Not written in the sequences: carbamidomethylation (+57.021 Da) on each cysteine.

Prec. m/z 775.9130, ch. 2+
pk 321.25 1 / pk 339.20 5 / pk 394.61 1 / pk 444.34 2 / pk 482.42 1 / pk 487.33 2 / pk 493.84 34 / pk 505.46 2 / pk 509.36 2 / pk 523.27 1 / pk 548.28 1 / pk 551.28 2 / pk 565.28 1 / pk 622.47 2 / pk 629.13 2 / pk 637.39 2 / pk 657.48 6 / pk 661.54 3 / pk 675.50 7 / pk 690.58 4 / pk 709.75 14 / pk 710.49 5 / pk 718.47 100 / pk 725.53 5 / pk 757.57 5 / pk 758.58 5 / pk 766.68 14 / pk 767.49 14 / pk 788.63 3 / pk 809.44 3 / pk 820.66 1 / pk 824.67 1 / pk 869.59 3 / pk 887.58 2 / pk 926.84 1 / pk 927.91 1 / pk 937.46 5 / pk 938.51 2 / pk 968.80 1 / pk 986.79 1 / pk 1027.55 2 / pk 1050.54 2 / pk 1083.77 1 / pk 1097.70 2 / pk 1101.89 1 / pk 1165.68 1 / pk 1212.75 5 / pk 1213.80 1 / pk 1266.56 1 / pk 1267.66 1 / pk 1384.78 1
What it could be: {"DNGYDVVIGIR[Label:13C(6)15N(4)]PGR[Label:13C(6)15N(4)]": "75%", "DNGYDVVIGLR[Label:13C(6)15N(4)]PGR[Label:13C(6)15N(4)]": "20%"}
I/L variants: identical fragment masses.
Fragment ions, taking the likeliest candidate: 718.47 (y13++); 493.84 (y9++); 709.75 (y13-H2O++); 766.68 (prec-H2O++); 675.50 (y6); 657.48 (y6-H2O); 1212.75 (b11); 339.20 (y3); 869.59 (y8-H2O); 661.54 (y12++); 788.63 (y7); 887.58 (y8); 444.34 (y8++); 487.33 (y4-H2O); 1213.80 (b11 M+1)

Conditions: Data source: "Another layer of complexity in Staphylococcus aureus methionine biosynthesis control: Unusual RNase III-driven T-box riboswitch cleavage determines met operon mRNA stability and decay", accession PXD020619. The sample was obtained from Staphylococcus aureus subsp. aureus str. Newman. Peptides were generated by digestion with trypsin. Fragment m/z values are accurate only to about 0.5.